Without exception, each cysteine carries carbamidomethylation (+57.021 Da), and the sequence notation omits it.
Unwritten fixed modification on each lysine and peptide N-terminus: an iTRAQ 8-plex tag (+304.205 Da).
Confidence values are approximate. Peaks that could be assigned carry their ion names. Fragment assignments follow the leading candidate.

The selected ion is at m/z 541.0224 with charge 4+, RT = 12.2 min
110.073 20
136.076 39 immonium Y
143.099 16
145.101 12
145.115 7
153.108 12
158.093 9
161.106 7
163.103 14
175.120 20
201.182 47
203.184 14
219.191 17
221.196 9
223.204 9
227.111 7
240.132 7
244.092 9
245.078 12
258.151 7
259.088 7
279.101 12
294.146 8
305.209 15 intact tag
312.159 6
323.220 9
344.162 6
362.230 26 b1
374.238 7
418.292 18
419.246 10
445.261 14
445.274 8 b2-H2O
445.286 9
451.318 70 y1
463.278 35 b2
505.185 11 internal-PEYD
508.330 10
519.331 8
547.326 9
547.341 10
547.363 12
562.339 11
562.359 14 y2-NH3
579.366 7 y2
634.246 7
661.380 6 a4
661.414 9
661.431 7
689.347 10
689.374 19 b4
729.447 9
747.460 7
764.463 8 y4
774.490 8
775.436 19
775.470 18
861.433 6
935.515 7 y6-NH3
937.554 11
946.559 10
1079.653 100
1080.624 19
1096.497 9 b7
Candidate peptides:
1) GTPEYDELSTNAQK: very strong
Formula: C79[13C]14H149N23[15N]2O33 | Calculated monoisotopic mass: 2160.1160 Da | Mass error: -25.6 ppm | Cleavages seen: 7 of 13 | Residues the ladder does not order: P3-E4, Y5-E7, L8-T10, N11-A12

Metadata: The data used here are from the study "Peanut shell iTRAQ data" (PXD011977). Taxon: Arachis hypogaea. Sample conditions: run type: fraction series; material: shell; extract: high-pH reversed-phase peptide fraction; itraq channels: mixed treatment conditions. Proteins were subjected to digestion with trypsin. The data come from TripleTOF 5600.